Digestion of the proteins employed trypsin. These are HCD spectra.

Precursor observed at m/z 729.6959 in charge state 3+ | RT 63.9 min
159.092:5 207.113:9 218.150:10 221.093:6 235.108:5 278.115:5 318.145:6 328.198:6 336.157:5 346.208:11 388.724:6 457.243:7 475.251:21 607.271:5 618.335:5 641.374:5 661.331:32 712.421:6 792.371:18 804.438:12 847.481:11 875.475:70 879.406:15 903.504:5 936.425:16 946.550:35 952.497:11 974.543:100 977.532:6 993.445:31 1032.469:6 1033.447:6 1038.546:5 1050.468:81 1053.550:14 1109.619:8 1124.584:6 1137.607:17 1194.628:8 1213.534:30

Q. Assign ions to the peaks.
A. y2 218.150 | y3 346.208 | y4 475.251 | y5 661.331 | y6 792.371 | y7 879.406 | y8 936.425 | y9 993.445 | y10 1050.468 | y11 1213.534 | y11^2+ 607.271 | b2 235.108 | b5 618.335 | b7 804.438 | b8 875.475 | b9 974.543 | b10 1137.607 | b11 1194.628 | y3-H2O 328.198 | y4-H2O 457.243 | y10-NH3 1033.447 | a2 207.113 | a8 847.481 | a9 946.550 | a10 1109.619 | int(YG) 221.093 | int(YN) 278.115 | Imm-W 159.092

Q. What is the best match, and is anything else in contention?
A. AYNLRSVAVYGGGSMWEQAK
Probability correct: 99%